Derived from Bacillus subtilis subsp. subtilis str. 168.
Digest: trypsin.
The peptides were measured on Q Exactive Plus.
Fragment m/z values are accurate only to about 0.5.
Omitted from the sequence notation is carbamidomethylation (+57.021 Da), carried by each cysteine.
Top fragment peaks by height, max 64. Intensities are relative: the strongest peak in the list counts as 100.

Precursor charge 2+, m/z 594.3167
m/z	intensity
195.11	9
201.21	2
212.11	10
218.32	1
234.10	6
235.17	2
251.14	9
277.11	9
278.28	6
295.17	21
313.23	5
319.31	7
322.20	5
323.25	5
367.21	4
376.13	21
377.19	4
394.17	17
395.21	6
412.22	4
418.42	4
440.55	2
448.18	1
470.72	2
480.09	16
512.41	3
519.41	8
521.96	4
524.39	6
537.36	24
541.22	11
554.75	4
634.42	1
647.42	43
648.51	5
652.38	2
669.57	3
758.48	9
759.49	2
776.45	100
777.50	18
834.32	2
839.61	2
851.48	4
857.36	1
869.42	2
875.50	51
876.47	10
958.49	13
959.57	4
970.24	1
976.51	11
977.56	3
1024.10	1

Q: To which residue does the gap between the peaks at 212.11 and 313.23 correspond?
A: They sit 101.12 apart, and that matches threonine (T) (residue mass 101.05).

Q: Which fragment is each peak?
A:
* 319.31 = y3
* 418.42 = y4
* 519.41 = y5
* 647.42 = y7
* 776.45 = y8
* 875.50 = y9
* 976.51 = y10
* 537.36 = y11++
* 212.11 = b2
* 313.23 = b3
* 412.22 = b4
* 541.22 = b5
* 869.42 = b9
* 758.48 = y8-H2O
* 958.49 = y10-H2O
* 195.11 = b2-NH3
* 295.17 = b3-H2O
* 394.17 = b4-H2O
* 524.39 = b5-NH3
* 652.38 = b7-NH3
* 851.48 = b9-H2O
* 648.51 = y7 isotope
* 777.50 = y8 isotope
* 876.47 = y9 isotope
* 977.56 = y10 isotope

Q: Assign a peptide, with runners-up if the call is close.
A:
- NPTVEGATVTAK (0.99)

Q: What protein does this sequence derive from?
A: Large ribosomal subunit protein bL21 (rplU, P26908), residues 50 to 61.

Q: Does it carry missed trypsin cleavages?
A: Missed sites: 0.